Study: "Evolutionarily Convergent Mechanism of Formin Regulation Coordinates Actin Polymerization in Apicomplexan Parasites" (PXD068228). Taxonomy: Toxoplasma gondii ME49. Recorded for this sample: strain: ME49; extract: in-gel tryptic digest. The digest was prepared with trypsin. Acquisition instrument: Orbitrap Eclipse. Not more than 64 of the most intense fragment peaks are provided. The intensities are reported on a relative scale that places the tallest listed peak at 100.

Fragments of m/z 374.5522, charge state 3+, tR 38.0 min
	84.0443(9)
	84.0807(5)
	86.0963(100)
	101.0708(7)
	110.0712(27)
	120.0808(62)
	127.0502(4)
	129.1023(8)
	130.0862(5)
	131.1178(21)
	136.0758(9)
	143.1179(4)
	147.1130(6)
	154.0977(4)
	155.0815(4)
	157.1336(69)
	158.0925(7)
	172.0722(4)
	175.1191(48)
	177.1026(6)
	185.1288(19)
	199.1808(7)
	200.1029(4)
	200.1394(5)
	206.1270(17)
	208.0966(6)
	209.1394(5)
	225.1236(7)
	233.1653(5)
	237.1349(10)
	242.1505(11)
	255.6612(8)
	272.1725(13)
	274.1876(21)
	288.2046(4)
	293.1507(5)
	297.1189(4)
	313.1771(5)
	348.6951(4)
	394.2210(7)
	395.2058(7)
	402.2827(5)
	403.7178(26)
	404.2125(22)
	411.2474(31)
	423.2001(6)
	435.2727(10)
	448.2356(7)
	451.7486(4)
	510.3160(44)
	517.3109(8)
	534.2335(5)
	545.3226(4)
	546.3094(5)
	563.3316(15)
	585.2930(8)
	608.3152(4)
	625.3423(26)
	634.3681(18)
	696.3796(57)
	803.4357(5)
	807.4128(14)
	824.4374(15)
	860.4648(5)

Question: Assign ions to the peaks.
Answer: 175.1191 y1 +R; 274.1876 y2 +V; 411.2474 y3 +H; 206.1270 y3++; 510.3160 y4 +V; 255.6612 y4++; 625.3423 y5 +D; 313.1771 y5++; 696.3796 y6 +A; 348.6951 y6++; 824.4374 y7 +Q; 185.1288 b2 +AL; 158.0925 y1-NH3; 394.2210 y3-NH3; 608.3152 y5-NH3; 807.4128 y7-NH3; 403.7178 y7-H2O++; 404.2125 y7-NH3++; 157.1336 a2; 200.1029 internal QA; 209.1394 internal VH-CO; 237.1349 internal VH; 242.1505 internal LQ; 423.2001 internal ADVH; 84.0443 imm Q-NH3; 86.0963 imm L/I; 101.0708 imm Q; 110.0712 imm H

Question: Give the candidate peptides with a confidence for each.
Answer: ALLQADVHVR (prob. 99%)

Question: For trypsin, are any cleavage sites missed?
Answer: Missed cleavages: none.

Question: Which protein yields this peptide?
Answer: signal-recognition-particle GTPase (TGME49_313100, A0A125YIZ8), residues 38 to 47.